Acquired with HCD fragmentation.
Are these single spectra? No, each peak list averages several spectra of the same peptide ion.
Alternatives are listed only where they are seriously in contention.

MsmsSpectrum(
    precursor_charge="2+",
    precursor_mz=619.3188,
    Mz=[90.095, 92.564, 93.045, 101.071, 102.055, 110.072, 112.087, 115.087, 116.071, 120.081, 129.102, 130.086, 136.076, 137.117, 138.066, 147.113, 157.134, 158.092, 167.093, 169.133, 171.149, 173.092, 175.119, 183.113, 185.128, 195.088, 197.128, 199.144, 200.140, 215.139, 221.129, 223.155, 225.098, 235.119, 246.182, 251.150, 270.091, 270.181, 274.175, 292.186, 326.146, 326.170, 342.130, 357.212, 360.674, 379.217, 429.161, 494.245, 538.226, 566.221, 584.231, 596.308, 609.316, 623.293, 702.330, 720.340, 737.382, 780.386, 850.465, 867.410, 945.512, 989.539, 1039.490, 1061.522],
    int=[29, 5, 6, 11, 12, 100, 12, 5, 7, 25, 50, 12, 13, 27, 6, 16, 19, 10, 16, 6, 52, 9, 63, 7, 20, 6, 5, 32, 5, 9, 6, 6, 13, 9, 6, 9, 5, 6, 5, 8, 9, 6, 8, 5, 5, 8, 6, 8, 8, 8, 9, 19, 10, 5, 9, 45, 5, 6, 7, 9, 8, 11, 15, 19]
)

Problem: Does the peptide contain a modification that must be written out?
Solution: Affirmative: a heavy SILAC label on K11.

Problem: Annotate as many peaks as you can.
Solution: 102.055 imm E | 110.072 imm H | 120.081 imm F | 137.117 y1-18 | 171.149 a2 | 199.144 b2 | 270.181 b3 | 274.175 y2-18 | 292.186 y2 | 342.130 internal PED | 360.674 y6^2+ | 379.217 y3 | 429.161 internal PEDS | 494.245 y4 | 566.221 internal PEDSH | 623.293 y5 | 702.330 y6-18 | 720.340 y6 | 867.410 y7 | 1039.490 y9

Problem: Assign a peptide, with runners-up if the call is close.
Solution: VVATFPEDSHK[Label:13C(6)15N(2)] [99%]